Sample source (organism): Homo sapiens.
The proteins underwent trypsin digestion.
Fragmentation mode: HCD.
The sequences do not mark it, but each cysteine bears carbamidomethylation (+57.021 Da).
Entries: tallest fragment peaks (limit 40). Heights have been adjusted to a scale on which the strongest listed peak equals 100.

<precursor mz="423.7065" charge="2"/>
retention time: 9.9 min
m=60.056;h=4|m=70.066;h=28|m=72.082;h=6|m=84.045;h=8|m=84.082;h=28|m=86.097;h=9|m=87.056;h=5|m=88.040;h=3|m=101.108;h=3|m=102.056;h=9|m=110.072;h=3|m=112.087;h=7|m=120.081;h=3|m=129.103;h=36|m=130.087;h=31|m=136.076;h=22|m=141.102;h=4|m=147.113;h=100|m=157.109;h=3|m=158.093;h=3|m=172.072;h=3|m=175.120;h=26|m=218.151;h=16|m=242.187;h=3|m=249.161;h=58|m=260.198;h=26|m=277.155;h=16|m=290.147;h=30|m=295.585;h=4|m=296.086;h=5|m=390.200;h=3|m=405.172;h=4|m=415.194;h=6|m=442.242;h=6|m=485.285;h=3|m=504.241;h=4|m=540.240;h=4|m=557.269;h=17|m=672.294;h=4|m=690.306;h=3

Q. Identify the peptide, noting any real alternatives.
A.
  RGLDDDR: 99%

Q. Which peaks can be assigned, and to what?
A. 175.120 (y1) | 290.147 (y2) | 405.172 (y3) | 690.306 (y6) | 442.242 (b4) | 557.269 (b5) | 672.294 (b6) | 157.109 (y1-H2O) | 158.093 (y1-NH3) | 540.240 (b5-NH3) | 415.194 (precursor-NH3++) | 86.097 (Imm-L/I) | 88.040 (Imm-D) | 112.087 (Imm-R-NH3)

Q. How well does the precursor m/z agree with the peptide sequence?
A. Using the theoretical m/z of 423.7068, one obtains an error of -0.8 ppm.

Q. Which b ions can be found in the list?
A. b4, b5 and b6.